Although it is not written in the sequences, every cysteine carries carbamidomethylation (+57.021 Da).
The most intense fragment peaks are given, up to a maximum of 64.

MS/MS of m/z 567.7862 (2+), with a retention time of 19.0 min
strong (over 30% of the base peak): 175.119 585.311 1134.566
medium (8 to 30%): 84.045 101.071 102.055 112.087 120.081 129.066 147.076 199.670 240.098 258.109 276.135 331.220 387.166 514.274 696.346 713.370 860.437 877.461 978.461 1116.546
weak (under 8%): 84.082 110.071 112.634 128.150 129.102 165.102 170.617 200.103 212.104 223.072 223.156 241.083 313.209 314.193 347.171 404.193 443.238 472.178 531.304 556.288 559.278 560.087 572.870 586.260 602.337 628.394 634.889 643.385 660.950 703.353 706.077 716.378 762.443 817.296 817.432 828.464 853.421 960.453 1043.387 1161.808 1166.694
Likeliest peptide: EQFQAAERR
Confidence: 99%
Modifications: none | Elemental formula: C47H75N17O16 | Mass error: +0.1 ppm | Bond coverage: 5 of 8 | Neutral mass: 1133.558 Da
Labelled peaks: {"immonium E-H2O": 84.045, "immonium Q": 101.071, "a1": 102.055, "immonium R-NH3": 112.087, "immonium F": 120.081, "y1": 175.119, "QA internal": 200.103, "b2-H2O": 240.098, "b2-NH3": 241.083, "b2": 258.109, "QF internal": 276.135, "y2-H2O": 313.209, "y2-NH3": 314.193, "y2": 331.220, "FQA internal": 347.171, "b3-H2O": 387.166, "QFQ internal": 404.193, "y3-NH3": 443.238, "y4-NH3": 514.274, "y4": 531.304, "precursor-NH3^2": 559.278, "y5-NH3": 585.311, "b5-H2O": 586.260, "y5": 602.337, "y6-NH3": 713.370, "y7-NH3": 860.437, "y7": 877.461, "b8": 960.453, "precursor": 1134.566}

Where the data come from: Source species: Schistosoma mansoni. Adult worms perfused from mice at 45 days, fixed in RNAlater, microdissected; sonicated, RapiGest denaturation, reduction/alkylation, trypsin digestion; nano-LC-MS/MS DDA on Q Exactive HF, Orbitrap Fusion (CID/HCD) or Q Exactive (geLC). The sample: material: esophageal fragment; time: adult, 45 days after mouse infection. Digestion of the proteins employed trypsin.